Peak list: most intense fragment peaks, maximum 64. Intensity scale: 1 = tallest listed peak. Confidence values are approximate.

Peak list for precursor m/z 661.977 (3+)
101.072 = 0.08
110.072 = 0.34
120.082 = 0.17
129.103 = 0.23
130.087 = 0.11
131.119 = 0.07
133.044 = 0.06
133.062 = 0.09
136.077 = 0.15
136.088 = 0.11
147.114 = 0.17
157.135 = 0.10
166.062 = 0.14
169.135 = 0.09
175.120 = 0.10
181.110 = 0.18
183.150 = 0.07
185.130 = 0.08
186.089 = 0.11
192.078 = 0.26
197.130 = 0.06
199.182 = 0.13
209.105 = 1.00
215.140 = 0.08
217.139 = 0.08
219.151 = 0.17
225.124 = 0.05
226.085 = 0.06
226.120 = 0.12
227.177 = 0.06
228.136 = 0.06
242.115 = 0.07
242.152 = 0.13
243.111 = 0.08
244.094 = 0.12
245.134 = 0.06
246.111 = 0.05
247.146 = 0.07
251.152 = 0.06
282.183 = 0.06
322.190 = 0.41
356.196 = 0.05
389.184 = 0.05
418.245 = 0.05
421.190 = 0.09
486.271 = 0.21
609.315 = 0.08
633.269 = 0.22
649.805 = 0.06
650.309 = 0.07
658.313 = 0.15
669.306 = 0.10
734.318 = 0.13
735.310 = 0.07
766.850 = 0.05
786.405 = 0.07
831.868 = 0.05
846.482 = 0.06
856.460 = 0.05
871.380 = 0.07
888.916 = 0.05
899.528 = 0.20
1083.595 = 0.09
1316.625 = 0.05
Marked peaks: 147.11 is y1 +K | 421.19 is y3 +C(cam)N | 633.27 is y5 +PD | 734.32 is y6 +T | 871.38 is y7 +H | 658.31 is y11++ | 831.87 is y14++ +MSQ(deam) | 209.11 is b2 +AH | 322.19 is b3 +L | 669.31 is b6 +MSQ(deam) | 129.10 is y1-H2O | 130.09 is y1-NH3 | 649.81 is y11-NH3++ | 181.11 is a2 | 157.14 is internal LA-CO | 185.13 is internal LA | 217.14 is internal LM-CO | 245.13 is internal LM | 251.15 is internal HL | 282.18 is internal PLA | 110.07 is H immonium | 133.04 is C(cam) immonium | 136.08 is Y immonium | 650.31 is y11-NH3++ 13C
Leading candidate: AHLMSQ(deam)PLAYHTPDC(cam)NK
Probability: 99%
Modifications: deamidation on Q6 and carbamidomethylation on C15
Molecular formula: C85H130N24O27S2
Theoretical neutral mass: 1982.8979 Da
Explained intensity: 52%
Protein: Betaine--homocysteine S-methyltransferase 1 (BHMT, Q93088)
Protein positions: 242-258
Measured neutral mass: 1982.909 Da

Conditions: Taxon: Homo sapiens. Experimental condition: method: Q Exactive, LC-MS/MS. Digestion protease: trypsin. How were the ions fragmented? By HCD.